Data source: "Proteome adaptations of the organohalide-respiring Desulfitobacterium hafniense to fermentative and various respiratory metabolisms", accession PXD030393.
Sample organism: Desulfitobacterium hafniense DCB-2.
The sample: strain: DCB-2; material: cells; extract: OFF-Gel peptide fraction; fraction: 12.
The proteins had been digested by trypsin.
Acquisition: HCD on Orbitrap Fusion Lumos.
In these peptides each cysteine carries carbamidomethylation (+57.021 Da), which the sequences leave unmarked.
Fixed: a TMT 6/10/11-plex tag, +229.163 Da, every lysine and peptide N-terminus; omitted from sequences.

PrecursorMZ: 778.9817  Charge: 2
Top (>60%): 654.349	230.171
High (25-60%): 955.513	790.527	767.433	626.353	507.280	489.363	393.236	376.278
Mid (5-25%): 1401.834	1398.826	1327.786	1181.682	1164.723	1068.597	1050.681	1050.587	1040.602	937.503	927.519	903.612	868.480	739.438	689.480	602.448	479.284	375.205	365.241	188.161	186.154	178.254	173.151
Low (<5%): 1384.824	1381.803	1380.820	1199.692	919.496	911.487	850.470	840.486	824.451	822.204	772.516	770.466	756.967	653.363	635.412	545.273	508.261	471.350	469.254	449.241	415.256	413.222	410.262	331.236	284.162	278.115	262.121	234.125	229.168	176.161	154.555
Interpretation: YNFITSIIK
Probability correct: 0.99
Mods: only the fixed ones
Chemical formula: C69[13C]8H123N13[15N]2O18
Calculated mass: 1555.9380 Da
Mass error: +7.0 ppm
Bonds covered: 8 of 8
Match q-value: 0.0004
Protein: Ferrous iron transport protein B (Dhaf_3459, B8FQ16)
Position in protein: 244-252
Measured neutral mass: 1555.949 Da
Assigned peaks: 230.171 cleaved tag; 234.125 internal NF-CO; 262.121 internal NF; 365.241 a1+; 375.205 internal NFI; 376.278 y1+; 393.236 b1+; 415.256 internal ITSI; 449.241 internal FITS; 471.350 y2-H2O+; 479.284 a2+; 489.363 y2+; 507.280 b2+; 602.448 y3+; 626.353 a3+; 654.349 b3+; 689.480 y4+; 739.438 a4+; 767.433 b4+; 770.466 prec-NH3++; 772.516 y5-H2O+; 790.527 y5+; 840.486 a5+; 850.470 b5-H2O+; 868.480 b5+; 903.612 y6+; 927.519 a6+; 937.503 b6-H2O+; 955.513 b6+; 1040.602 a7+; 1050.587 b7-H2O+; 1050.681 y7+; 1068.597 b7+; 1164.723 y8+; 1181.682 b8+